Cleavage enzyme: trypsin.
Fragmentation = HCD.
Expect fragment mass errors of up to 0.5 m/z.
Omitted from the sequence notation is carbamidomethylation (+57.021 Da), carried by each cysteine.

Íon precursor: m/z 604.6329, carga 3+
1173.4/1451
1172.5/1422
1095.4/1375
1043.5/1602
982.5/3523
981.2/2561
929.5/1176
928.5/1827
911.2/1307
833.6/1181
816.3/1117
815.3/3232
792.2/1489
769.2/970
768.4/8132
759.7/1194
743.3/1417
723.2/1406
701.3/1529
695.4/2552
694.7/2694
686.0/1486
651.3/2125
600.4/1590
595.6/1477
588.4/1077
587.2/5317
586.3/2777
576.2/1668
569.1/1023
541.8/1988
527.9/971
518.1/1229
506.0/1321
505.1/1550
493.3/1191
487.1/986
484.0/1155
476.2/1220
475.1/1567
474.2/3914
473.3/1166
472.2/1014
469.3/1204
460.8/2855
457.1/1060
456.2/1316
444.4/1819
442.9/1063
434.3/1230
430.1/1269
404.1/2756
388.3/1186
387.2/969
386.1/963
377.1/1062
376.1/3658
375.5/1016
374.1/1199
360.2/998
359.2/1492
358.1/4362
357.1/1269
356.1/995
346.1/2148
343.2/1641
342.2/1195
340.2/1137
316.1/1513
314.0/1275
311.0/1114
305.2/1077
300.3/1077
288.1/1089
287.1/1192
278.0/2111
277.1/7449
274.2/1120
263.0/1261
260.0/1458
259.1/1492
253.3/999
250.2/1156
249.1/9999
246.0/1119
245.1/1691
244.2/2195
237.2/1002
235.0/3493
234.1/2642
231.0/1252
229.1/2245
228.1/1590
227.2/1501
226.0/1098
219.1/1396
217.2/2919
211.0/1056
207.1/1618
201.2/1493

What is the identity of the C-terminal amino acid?
Lysine, symbol K.

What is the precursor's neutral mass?
The neutral mass is 1810.877 Da, from (m/z − 1.00728) × 3.

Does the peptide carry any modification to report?
Modifications to report: none.

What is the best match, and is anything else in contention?
FEFSEEDINTRPTVK
Reliability: 99%

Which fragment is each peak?
228.1 = y2-H2O, 249.1 = a2, 259.1 = b2-H2O, 277.1 = b2, 442.9 = b7++, 444.4 = y4, 587.2 = y10++, 600.4 = y5, 651.3 = y11++, 701.3 = y6, 768.4 = y13++, 815.3 = y7, 816.3 = y7 M+1, 928.5 = y8, 929.5 = y8 M+1, 1043.5 = y9, 1172.5 = y10